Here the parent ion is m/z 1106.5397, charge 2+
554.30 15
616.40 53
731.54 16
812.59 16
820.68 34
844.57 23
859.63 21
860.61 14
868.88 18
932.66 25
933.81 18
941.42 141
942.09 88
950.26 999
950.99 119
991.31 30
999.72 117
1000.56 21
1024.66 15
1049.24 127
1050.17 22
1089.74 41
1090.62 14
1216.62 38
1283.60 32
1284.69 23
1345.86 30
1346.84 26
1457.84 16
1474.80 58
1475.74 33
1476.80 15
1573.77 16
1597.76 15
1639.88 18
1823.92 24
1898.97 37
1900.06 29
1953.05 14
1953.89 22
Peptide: DVVPNNVEENNEQDKVEIK
Conf.: very high, 99%
Other candidates: none in contention
Modifications: none; Calculated mass: 2211.0655 Da; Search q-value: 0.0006; Neutral mass: 2211.065 Da; Order not fixed by the main ion series: P4-N5, N6-V7, N10-E12, K15-V16, E17-K19
Peak assignments: 616.40 = y5, 731.54 = y6, 844.57 = y14++, 859.63 = y7, 860.61 = y7 isotope, 941.42 = y16-H2O++ or y16-NH3++, 950.26 = y16++, 999.72 = y17++, 1049.24 = y18++, 1216.62 = y10, 1345.86 = y11, 1346.84 = y11 isotope, 1474.80 = y12, 1475.74 = y12 isotope, 1823.92 = b16, 1898.97 = y16, 1900.06 = y16 isotope

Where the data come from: Taxonomy: Clostridioides difficile 050-P50-2011. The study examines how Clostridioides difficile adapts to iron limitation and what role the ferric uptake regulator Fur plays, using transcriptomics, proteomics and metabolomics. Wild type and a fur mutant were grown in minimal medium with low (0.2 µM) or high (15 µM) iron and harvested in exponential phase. Sample details: material: cells (cytoplasmic proteome); genotype: wild type; treatment: high iron; dose: 15 µM iron; time: exponential growth phase; medium: Clostridium difficile minimal medium (CDMM). The enzyme used for digestion was trypsin. Acquisition: CID on LTQ Orbitrap Elite. Low-resolution MS/MS; allow 0.5 m/z on fragment masses.